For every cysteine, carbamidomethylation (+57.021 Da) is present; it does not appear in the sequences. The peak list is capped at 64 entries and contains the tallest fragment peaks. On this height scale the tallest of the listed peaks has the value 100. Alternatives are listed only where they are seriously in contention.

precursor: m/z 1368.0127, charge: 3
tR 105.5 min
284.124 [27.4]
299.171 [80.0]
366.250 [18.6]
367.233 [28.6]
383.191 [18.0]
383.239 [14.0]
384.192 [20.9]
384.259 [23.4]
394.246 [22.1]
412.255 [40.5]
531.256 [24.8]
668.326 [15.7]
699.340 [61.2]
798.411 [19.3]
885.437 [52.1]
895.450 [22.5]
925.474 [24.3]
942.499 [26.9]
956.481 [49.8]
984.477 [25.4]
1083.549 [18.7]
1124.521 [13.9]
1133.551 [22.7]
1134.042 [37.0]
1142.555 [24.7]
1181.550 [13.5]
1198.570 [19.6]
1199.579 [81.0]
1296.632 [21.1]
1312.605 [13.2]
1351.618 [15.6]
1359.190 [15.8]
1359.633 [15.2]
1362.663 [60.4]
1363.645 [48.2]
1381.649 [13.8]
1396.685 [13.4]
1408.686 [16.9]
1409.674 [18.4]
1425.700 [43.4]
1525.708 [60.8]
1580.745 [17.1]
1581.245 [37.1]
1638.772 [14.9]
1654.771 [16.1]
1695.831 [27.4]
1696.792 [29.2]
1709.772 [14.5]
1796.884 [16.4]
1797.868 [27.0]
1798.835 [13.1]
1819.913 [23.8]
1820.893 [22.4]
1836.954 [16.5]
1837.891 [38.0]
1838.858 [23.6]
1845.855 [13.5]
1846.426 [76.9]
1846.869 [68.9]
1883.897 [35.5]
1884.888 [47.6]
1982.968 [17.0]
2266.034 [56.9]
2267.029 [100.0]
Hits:
#1 QLGIPTANFPEQVVDNLPADVSTGIYYGWASVGSGDVHK (prob. 90%)
Mods: none | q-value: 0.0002 | Source protein: Riboflavin kinase (Rfk, Q8CFV9) | Residues: 22-60 | Stretches of unproven order: Q1-G3, P5-F9, P10-L17, P18-D20, G33-D36, V37-K39
Fragment matches: 284.124 [int. PAD], 299.171 [b3], 383.191 [int. PADV], 383.239 [y3], 384.259 [a4], 394.246 [b4-H2O], 412.255 [b4], 531.256 [int. PTANF], 668.326 [int. PEQVVD], 699.340 [y7], 798.411 [y8], 885.437 [y9], 925.474 [b9-NH3], 942.499 [b9], 956.481 [y10], 1124.521 [y22-H2O 2+], 1133.551 [y22 2+], 1142.555 [y11], 1181.550 [y12-H2O], 1199.579 [y12], 1362.663 [y13], 1525.708 [y14], 1580.745 [y30 2+], 1581.245 [y30 2+ isotope], 1638.772 [y15], 1695.831 [y16], 1796.884 [y17], 1819.913 [b17-NH3], 1836.954 [b17], 1845.855 [y35 2+], 1883.897 [y18], 1884.888 [y18 isotope], 1982.968 [y19], 2266.034 [y22], 2267.029 [y22 isotope]

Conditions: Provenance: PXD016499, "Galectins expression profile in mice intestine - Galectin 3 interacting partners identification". The specimen is from Mus musculus. The sample: strain: C57BL/6; material: jejunum enterocytes. The peptides come from proteins digested with trypsin. Fragmentation = HCD.